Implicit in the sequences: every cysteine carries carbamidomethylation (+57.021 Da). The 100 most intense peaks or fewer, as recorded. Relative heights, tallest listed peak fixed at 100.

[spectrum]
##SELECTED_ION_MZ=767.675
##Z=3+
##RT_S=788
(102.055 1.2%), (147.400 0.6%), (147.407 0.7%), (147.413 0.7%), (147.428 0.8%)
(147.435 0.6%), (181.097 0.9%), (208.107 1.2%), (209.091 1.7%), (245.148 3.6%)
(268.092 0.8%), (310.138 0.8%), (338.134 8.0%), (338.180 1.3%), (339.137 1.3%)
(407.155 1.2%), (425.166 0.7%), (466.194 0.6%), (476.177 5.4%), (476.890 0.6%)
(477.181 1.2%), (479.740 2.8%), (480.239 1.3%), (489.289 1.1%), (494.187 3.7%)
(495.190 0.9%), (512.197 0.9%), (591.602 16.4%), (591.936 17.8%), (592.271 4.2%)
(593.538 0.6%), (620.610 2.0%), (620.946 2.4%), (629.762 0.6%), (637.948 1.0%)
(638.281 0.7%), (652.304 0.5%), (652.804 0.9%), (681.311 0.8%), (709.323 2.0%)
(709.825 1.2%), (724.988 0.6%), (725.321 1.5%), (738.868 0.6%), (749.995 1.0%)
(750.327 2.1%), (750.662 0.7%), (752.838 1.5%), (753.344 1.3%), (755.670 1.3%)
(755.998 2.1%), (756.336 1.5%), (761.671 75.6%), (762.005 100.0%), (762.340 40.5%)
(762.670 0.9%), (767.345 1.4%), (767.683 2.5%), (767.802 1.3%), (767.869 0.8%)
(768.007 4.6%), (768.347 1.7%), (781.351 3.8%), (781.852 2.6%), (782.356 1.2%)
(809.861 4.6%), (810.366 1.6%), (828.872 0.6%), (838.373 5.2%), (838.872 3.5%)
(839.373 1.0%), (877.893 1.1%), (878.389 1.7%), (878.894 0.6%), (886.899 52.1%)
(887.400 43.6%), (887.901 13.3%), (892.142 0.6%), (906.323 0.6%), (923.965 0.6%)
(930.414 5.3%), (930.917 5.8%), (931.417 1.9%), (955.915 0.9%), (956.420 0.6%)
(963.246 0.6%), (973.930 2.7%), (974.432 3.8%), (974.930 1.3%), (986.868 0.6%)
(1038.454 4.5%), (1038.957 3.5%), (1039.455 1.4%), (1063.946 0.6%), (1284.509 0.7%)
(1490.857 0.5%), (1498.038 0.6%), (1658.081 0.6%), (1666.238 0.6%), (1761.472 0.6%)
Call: QPESSPGGGSGGGGGSSPGEADTGRR - fairly confident
Backbone bonds with an ion: 15 of 25
Order not fixed by the main ion series: G13-S17, P18-E20, A21-D22, T23-R25
Fragment annotation: 102.055 imm E, 208.107 b2-H2O, 209.091 b2-NH3, 245.148 y4(2+), 338.134 b3-NH3, 338.180 y6(2+), 339.137 b3-NH3 iso1, 425.166 b4-NH3, 479.740 y9(2+), 480.239 y9(2+) iso1, 489.289 y4, 512.197 b5-NH3, 652.304 y14(2+), 652.804 y14(2+) iso1, 709.323 y16(2+), 709.825 y16(2+) iso1, 724.988 y25(3+), 725.321 y25(3+) iso1, 752.838 y17(2+), 753.344 y17(2+) iso1, 761.671 precursor-H2O(3+), 762.005 precursor-H2O(3+) iso1, 762.340 precursor-H2O(3+) iso2, 762.670 precursor-H2O(3+) iso3, 781.351 y18(2+), 781.852 y18(2+) iso1, 782.356 y18(2+) iso2, 809.861 y19(2+), 810.366 y19(2+) iso1, 838.373 y20(2+), 838.872 y20(2+) iso1, 839.373 y20(2+) iso2, 877.893 y21-H2O(2+), 878.389 y21-NH3(2+), 878.894 y21-NH3(2+) iso1, 886.899 y21(2+), 887.400 y21(2+) iso1, 887.901 y21(2+) iso2, 930.414 y22(2+), 930.917 y22(2+) iso1, 931.417 y22(2+) iso2, 973.930 y23(2+), 974.432 y23(2+) iso1, 974.930 y23(2+) iso2, 1038.454 y24(2+), 1038.957 y24(2+) iso1, 1039.455 y24(2+) iso2, 1063.946 b25(2+)

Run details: The fragments were produced by HCD. The sample consists of synthetic peptides.